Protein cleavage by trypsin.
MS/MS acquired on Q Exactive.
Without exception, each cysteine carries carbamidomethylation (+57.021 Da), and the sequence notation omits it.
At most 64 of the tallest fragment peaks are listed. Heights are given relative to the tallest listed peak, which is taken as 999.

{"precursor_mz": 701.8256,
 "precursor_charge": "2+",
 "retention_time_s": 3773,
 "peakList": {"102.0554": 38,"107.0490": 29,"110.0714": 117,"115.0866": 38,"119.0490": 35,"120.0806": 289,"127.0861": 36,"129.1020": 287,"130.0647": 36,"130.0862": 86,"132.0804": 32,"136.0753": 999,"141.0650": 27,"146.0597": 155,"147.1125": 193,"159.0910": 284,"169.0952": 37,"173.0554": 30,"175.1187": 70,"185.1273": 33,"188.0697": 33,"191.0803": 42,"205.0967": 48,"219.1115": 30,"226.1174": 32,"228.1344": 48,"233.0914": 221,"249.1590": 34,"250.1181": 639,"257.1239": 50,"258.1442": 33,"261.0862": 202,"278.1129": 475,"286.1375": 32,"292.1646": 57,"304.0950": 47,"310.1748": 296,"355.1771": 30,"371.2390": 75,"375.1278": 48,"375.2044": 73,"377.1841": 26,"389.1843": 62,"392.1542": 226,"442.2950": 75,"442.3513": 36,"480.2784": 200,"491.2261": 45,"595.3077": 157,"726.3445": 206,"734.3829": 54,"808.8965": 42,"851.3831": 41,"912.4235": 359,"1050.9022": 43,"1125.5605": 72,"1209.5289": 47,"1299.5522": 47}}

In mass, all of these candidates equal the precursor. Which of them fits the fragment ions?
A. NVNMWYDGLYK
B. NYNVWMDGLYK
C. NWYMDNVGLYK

NYNVWMDGLYK (B).

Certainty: confident, 99%
Fragment matches: {"129.1020": "y1-18", "130.0862": "y1-17", "136.0753": "Imm-Y", "147.1125": "y1", "159.0910": "Imm-W", "173.0554": "int. DG", "250.1181": "a2", "261.0862": "b2-17", "278.1129": "b2", "286.1375": "int. DGL", "292.1646": "y2-18", "304.0950": "int. MDG", "310.1748": "y2", "375.1278": "b3-17", "392.1542": "b3", "480.2784": "y4", "491.2261": "b4", "595.3077": "y5", "726.3445": "y6", "912.4235": "y7"}